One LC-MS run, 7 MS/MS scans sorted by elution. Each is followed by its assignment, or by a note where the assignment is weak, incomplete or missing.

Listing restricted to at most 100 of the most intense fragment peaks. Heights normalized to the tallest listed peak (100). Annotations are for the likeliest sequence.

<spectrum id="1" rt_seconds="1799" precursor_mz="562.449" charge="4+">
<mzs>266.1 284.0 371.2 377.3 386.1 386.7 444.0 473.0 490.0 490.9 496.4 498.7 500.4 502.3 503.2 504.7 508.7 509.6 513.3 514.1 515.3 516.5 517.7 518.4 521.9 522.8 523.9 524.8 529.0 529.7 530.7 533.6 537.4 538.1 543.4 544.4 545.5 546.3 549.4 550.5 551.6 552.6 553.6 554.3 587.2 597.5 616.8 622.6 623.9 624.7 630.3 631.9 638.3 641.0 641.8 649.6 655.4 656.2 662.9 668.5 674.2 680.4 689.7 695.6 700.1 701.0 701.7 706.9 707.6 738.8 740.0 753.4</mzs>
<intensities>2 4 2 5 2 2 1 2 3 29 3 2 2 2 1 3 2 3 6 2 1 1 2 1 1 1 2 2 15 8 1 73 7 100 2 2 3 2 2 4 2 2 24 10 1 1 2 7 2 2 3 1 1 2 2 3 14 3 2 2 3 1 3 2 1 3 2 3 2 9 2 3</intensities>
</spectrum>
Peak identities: 529.0 [y13^3+]; 738.8 [b12^2+]; 655.4 [b16^3+]; 753.4 [y6-18]; 689.7 [b12-98^2+]; 538.1 [prec-98^4+]
Call: KDDS(ph)HS(ph)AEDSEDEKDDHK [low, 55%] / KDDS(ph)HSAEDS(ph)EDEKDDHK [very low, 25%] / KDDSHS(ph)AEDS(ph)EDEKDDHK [very low, 20%]
The doubt is over which residue is modified.

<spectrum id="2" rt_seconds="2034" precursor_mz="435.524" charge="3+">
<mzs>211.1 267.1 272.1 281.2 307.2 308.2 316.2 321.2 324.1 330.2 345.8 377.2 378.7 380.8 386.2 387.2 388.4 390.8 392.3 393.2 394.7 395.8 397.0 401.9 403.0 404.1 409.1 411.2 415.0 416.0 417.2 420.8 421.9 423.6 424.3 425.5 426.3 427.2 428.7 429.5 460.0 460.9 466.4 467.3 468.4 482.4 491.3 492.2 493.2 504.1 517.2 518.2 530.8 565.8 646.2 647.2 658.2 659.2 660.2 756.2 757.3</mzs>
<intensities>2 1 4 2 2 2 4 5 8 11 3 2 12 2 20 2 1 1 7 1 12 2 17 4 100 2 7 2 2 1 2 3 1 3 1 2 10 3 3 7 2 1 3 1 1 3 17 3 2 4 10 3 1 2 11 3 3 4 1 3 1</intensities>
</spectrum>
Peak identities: 272.1 [y2 +PR]; 386.2 [y3 +N]; 517.2 [y4 +M]; 646.2 [y5 +E]; 392.3 [y6^2+ +H]; 491.3 [y8^2+ +PT]; 324.1 [b2 +RS(ph)]; 659.2 [b5 +PTH]; 330.2 [b5^2+]; 394.7 [b6^2+ +E]; 345.8 [b6-98^2+]; 403.0 [prec-98^3+]; 387.2 [y3 isotope]; 518.2 [y4 isotope]; 647.2 [y5 isotope]; 660.2 [b5 isotope]
Call: RS(ph)PTHEMNPR [very high, 99%]

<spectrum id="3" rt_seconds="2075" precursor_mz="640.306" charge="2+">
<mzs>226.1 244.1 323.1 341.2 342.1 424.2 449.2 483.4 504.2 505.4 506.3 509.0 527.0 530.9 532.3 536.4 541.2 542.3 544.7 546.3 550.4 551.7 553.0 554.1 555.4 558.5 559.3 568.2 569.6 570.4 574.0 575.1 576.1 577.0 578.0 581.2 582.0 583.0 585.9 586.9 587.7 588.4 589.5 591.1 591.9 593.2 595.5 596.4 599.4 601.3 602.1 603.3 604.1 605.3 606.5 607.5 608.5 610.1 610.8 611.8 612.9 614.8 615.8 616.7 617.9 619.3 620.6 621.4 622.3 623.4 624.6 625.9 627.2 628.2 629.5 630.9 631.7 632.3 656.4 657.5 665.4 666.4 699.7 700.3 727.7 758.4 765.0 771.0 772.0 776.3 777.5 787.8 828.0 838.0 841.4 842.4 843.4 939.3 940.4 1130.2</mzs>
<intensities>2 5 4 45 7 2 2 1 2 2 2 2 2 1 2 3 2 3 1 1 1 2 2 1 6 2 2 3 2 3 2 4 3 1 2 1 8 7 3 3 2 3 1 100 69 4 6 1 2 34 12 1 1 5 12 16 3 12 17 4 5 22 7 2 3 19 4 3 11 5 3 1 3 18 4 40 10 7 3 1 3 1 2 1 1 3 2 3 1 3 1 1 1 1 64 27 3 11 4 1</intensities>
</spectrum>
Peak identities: 244.1 [y2 +PK]; 341.2 [y3 +P]; 629.5 [b6]; 758.4 [b7 +E]; 939.3 [b8 +T(ph)]; 323.1 [y3-18]; 424.2 [y4-98]; 504.2 [y4-18]; 841.4 [b8-98]; 591.1 [prec-98^2+]; 630.9 [prec-18^2+]; 842.4 [b8-98 isotope]; 940.4 [b8 isotope]
Call: AVNSTRET(ph)PPK [very high, 98%]

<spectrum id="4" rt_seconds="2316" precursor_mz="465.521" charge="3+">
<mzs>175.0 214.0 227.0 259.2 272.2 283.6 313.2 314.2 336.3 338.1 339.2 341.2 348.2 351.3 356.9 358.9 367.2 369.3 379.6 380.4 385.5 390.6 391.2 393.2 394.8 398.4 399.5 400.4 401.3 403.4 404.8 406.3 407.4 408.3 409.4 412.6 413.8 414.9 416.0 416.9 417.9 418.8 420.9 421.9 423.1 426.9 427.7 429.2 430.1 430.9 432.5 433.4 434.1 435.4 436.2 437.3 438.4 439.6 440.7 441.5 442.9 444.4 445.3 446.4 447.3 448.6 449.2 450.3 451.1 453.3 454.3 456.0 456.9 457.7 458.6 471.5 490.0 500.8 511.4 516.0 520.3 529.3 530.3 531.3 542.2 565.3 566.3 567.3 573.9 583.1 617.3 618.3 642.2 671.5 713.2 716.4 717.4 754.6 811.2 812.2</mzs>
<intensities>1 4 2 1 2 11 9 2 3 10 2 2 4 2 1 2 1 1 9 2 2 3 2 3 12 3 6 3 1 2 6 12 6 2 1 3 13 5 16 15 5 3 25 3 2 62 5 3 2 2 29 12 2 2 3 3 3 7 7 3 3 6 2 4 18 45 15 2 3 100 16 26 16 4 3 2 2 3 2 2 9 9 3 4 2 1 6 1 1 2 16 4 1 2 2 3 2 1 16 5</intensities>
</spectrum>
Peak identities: 338.1 [y2 +YR]; 453.3 [y3 +D]; 566.3 [y4 +I]; 283.6 [y4^2+]; 529.3 [b9^2+]; 811.2 [b7-18]; 406.3 [b7-18^2+]; 520.3 [b9-18^2+]; 454.3 [y3 isotope]; 567.3 [y4 isotope]; 812.2 [b7-18 isotope]
Call: ES(ph)KSSDDIDYR [low, 50%] / ESKSS(ph)DDIDYR [very low, 30%] / ESKS(ph)SDDIDYR [very low, 15%]
The doubt is over which residue is modified.

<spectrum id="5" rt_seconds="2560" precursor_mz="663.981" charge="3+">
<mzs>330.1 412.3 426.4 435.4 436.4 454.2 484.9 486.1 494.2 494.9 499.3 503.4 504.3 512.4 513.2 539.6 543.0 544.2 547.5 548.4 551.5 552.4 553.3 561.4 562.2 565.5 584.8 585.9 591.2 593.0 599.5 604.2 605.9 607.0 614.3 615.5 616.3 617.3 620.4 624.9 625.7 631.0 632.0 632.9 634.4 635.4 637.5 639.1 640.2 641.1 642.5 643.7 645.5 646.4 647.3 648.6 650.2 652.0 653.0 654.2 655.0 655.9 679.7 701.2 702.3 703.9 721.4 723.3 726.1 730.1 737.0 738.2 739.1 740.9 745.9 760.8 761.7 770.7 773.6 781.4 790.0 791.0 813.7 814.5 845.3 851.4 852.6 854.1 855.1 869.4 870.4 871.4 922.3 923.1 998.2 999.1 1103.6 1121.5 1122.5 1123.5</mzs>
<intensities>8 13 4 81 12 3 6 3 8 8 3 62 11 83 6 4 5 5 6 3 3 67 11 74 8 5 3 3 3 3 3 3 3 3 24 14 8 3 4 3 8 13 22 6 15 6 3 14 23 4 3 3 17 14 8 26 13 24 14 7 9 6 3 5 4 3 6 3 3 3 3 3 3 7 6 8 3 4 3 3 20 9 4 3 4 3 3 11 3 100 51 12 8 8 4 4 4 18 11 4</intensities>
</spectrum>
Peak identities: 412.3 [y4]; 499.3 [y5 +S]; 614.3 [y6 +D]; 869.4 [y9 +PAS]; 435.4 [y9^2+]; 634.4 [y13^2+]; 723.3 [b6]; 1121.5 [b10]; 561.4 [b10^2+]; 645.5 [b12^2+ +PA]; 790.0 [b15^2+ +SDS]; 552.4 [b10-18^2+]; 640.2 [b13-98^2+]; 740.9 [b15-98^2+]; 870.4 [y9 isotope]; 1122.5 [b10 isotope]
Call: RSSQPS(ph)PTTVPASDSPPAK [high, 90%]

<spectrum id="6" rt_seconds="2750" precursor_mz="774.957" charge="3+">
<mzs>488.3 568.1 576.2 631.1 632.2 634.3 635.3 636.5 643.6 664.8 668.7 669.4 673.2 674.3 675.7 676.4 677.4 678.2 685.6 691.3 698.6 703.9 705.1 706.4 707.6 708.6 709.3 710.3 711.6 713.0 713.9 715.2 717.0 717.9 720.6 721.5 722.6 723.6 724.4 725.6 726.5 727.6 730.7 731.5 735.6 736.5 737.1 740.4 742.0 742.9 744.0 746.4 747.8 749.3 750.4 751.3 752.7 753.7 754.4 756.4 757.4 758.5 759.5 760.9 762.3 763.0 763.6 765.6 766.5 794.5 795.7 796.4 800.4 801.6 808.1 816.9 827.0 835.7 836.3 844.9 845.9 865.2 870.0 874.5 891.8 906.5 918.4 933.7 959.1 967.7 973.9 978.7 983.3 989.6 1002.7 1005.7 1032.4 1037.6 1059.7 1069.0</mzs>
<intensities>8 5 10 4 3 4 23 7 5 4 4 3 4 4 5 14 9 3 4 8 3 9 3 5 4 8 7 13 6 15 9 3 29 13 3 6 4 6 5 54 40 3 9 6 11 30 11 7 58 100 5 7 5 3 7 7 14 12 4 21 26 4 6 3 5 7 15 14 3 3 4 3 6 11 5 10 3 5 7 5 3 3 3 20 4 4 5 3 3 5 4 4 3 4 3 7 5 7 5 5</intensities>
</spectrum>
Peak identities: 488.3 [y4]; 635.3 [y5 +F]; 706.4 [y6 +A]; 816.9 [y15^2+]; 874.5 [y16^2+ +D]; 576.2 [b6]; 691.3 [b7 +D]; 708.6 [b14^2+]; 765.6 [b15^2+ +D]; 717.0 [b15-98^2+]; 742.0 [prec-98^3+]; 636.5 [y5 isotope]
Call: AC(cam)SAGEDPNGS(ph)DSSDSAFQNAR [very low, 30%] / AC(cam)SAGEDPNGSDS(ph)SDSAFQNAR [very low, 25%] / AC(cam)SAGEDPNGSDSS(ph)DSAFQNAR [very low, 20%] / AC(cam)SAGEDPNGSDSSDS(ph)AFQNAR [very low, 15%]
The doubt is over which residue is modified.

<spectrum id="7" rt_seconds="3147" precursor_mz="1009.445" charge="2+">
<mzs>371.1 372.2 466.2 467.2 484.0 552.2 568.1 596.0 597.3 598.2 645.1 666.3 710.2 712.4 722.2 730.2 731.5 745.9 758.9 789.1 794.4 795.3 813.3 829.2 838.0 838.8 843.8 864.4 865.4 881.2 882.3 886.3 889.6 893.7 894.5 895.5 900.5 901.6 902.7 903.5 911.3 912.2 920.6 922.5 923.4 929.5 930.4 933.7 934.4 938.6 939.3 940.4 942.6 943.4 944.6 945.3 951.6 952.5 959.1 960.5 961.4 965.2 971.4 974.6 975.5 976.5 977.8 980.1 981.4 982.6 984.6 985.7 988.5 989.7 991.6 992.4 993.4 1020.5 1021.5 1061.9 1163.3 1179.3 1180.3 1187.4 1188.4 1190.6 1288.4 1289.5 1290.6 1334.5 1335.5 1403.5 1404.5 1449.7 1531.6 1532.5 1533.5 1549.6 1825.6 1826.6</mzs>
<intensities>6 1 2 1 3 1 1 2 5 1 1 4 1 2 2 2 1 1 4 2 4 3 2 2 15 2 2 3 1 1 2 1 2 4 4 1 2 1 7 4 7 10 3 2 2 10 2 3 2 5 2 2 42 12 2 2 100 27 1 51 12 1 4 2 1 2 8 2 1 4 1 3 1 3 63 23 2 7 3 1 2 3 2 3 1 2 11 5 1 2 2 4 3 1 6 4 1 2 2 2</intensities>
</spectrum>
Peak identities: 371.1 [y3 +PVR]; 666.3 [y5 +NT(ph)]; 1020.5 [y8 +PKE]; 1187.4 [y9 +S(ph)]; 1288.4 [y10 +T]; 1403.5 [y11 +D]; 758.9 [y12^2+ +I]; 794.4 [y13^2+ +A]; 838.0 [y14^2+ +S]; 730.2 [b7]; 922.5 [y8-98]; 1190.6 [y10-98]; 596.0 [y10-98^2+]; 597.3 [b6-18]; 813.3 [b8-18]; 900.5 [b9-98]; 1549.6 [b14-98]; 1825.6 [b16-18]; 960.5 [prec-98^2+]; 372.2 [y3 isotope]; 598.2 [b6-18 isotope]; 901.6 [b9-98 isotope]; 1021.5 [y8 isotope]; 1188.4 [y9 isotope]; 1289.5 [y10 isotope]; 1404.5 [y11 isotope]; 1826.6 [b16-18 isotope]
Call: ETISAIDTS(ph)PKENT(ph)PVR [moderate, 80%] / ETISAIDT(ph)SPKENT(ph)PVR [very low, 20%]
The doubt is over which residue is modified.

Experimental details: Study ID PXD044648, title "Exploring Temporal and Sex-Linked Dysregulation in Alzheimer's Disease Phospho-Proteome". Sample species: Mus musculus. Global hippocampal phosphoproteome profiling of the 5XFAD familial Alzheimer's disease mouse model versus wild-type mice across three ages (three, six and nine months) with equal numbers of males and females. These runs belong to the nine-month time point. Sample details: material: hippocampus; time: 9 months of age; extract: TiO2-enriched phosphopeptides. The digesting enzyme was trypsin. Instrument used: LTQ Orbitrap Elite. Fragmentation used: CID. Expect fragment mass errors of up to 0.5 m/z.